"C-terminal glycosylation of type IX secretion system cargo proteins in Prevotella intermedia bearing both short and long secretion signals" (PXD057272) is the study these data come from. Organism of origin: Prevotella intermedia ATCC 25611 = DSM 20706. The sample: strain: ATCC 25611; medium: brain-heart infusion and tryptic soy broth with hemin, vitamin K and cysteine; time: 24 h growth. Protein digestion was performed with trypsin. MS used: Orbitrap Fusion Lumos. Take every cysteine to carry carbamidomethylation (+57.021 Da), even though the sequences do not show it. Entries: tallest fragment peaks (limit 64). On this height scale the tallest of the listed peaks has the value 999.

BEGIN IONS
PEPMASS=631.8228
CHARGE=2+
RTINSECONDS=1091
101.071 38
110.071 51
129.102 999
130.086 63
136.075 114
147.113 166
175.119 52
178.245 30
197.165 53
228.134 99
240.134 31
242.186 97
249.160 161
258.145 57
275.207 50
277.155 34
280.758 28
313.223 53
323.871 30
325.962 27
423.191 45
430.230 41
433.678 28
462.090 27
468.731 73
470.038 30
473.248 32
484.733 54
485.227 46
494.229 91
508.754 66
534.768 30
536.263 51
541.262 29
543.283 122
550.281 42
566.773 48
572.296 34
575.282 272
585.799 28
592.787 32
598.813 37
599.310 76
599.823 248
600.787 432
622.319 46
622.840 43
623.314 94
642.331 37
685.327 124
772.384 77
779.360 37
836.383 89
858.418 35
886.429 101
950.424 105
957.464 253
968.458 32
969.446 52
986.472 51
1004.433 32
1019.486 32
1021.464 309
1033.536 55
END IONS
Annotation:
  147.11 y1
  423.19 y3
  494.23 y4
  779.36 y7
  836.38 y8
  950.42 y9
  1021.46 y10
  575.28 y11++
  242.19 b2
  313.22 b3
  129.10 y1-H2O
  130.09 y1-NH3
  258.15 y2-H2O
  430.23 y4-CH4SO
  772.38 y8-CH4SO
  886.43 y9-CH4SO
  957.46 y10-CH4SO
  1004.43 y10-NH3
  543.28 y11-CH4SO++
  566.77 y11-NH3++
  599.82 p-CH4SO++
  623.31 p-NH3++
Proposed peptide: IKANGGVEAM(ox)EK [99%]
Formula: C52H91N15O19S | Monoisotopic mass: 1261.6336 Da | Precursor error: -2.0 ppm | Cleavages seen: 8 of 11 | From protein: Phosphoserine aminotransferase (serC, A0A2D3L5L3) | Residues: 248-259 | Protein's organism: Prevotella intermedia